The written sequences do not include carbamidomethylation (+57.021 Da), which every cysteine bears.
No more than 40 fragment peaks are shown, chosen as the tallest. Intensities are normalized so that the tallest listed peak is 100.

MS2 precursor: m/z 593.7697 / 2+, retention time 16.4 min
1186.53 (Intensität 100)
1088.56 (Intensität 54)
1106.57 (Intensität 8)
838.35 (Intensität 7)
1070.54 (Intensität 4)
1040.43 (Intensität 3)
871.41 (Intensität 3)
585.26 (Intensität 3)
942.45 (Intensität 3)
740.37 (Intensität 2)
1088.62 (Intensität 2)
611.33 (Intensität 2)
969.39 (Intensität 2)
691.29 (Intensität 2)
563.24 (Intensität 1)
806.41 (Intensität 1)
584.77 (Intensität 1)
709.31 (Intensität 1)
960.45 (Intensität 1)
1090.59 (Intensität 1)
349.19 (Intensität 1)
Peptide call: RGS[+79.9663]LSQEMAK, probability 95%
Calculated monoisotopic mass: 1185.5213 Da; Error: +3.0 ppm; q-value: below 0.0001; Organism: Homo sapiens
Marked peaks: 349.19: y3 +MAK | 806.41: y7 | 709.31: b6 | 838.35: b7 +E | 969.39: b8 +M | 1040.43: b9 +A | 563.24: b5-H2O | 611.33: b6-H3PO4 | 691.29: b6-H2O | 740.37: b7-H3PO4 | 871.41: b8-H3PO4 | 942.45: b9-H3PO4 | 584.77: precursor-H2O(2+) | 585.26: precursor-NH3(2+) | 1186.53: precursor

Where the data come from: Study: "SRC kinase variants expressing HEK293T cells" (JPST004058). The sample was taken from Homo sapiens. Sample conditions: strain: HEK293T; material: cell lysate; extract: TiO2 phosphopeptide enrichment. The digesting enzyme was trypsin.